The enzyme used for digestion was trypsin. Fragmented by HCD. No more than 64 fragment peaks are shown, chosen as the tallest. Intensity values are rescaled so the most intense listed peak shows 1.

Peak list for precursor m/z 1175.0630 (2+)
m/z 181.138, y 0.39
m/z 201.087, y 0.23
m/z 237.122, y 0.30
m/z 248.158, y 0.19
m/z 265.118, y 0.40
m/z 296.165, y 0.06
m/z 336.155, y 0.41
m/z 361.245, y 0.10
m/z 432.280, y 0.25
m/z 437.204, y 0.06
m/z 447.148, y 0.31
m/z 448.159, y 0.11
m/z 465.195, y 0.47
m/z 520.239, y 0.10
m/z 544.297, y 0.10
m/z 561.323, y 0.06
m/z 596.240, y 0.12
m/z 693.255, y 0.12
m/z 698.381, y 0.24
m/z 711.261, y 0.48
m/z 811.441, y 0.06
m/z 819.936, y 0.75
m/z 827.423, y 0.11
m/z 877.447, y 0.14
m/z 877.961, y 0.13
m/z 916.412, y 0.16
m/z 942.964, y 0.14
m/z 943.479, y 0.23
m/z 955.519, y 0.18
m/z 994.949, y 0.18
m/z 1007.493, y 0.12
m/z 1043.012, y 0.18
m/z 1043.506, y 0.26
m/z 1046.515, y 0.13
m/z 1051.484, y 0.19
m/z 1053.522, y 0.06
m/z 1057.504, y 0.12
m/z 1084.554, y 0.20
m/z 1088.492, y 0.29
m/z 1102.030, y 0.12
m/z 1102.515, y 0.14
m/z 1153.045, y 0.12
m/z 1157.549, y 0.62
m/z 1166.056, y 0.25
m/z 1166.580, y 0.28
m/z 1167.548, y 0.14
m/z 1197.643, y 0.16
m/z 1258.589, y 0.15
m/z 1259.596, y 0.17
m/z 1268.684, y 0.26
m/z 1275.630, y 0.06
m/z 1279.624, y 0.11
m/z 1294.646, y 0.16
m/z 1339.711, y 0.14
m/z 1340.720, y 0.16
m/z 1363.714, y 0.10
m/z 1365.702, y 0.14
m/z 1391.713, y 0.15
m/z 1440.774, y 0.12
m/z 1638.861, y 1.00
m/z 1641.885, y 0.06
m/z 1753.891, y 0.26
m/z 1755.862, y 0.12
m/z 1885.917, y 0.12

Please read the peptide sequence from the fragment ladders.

Precursor neutral mass is 2348.111 Da (m/z 1175.0630, charge state 2+).

y-ion ladder, read starting at the C-terminus, from H2O plus a proton (19.018):
y2 248.158: +229.140 = a gap consistent with K + T
y3 361.245: +113.087 = L/I
y4 432.280: +71.035 = A
y5 561.323: +129.043 = E
y6 698.381: +137.058 = H
y7 827.423: +129.042 = E
y8 955.519: +128.096 = K
y9 1084.554: +129.035 = E
y10 1197.643: +113.089 = L/I
y11 1268.684: +71.041 = A
y12 1339.711: +71.027 = A
y13 1440.774: +101.063 = T
y15 1638.861: +198.087 = a gap consistent with P + T
y16 1753.891: +115.030 = D
What is left from the last y ion to MH+: 595.23 = residues not identified by this step

b series read N-terminus first; origin at a proton (1.007):
b2 265.118: +264.111 = a gap consistent with T + Y
b3 336.155: +71.037 = A
b4 465.195: +129.040 = E
b5 596.240: +131.045 = M
b6 711.261: +115.021 = D

Combined: [gap 264.111]AEMD[gap 198.087]TAALEKEHEAL[gap 229.140]. These steps give only the mass of each gap. L is written for L/I.

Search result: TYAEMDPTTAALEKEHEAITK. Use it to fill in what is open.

Gap 264.111 -> TY (264.111)
Gap 198.087 -> PT (198.100)
Gap 229.140 -> TK (229.143)
Whole peptide: calculated 2348.121 Da, measured 2348.111.

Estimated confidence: 99%
Fragment annotation: 248.158 (y2); 361.245 (y3); 432.280 (y4); 561.323 (y5); 698.381 (y6); 827.423 (y7); 955.519 (y8); 1084.554 (y9); 1197.643 (y10); 1268.684 (y11); 1339.711 (y12); 1440.774 (y13); 1638.861 (y15); 819.936 (y15^2+); 1753.891 (y16); 877.447 (y16^2+); 942.964 (y17^2+); 1007.493 (y18^2+); 1043.012 (y19^2+); 265.118 (b2); 336.155 (b3); 465.195 (b4); 596.240 (b5); 711.261 (b6); 994.949 (b18^2+); 1051.484 (b19^2+); 1102.030 (b20^2+); 544.297 (y5-NH3); 693.255 (b6-H2O); 237.122 (a2); 437.204 (a4); 1166.056 (precursor-H2O^2+); 201.087 (AE internal); 1043.506 (y19^2+ isotope); 1340.720 (y12 isotope)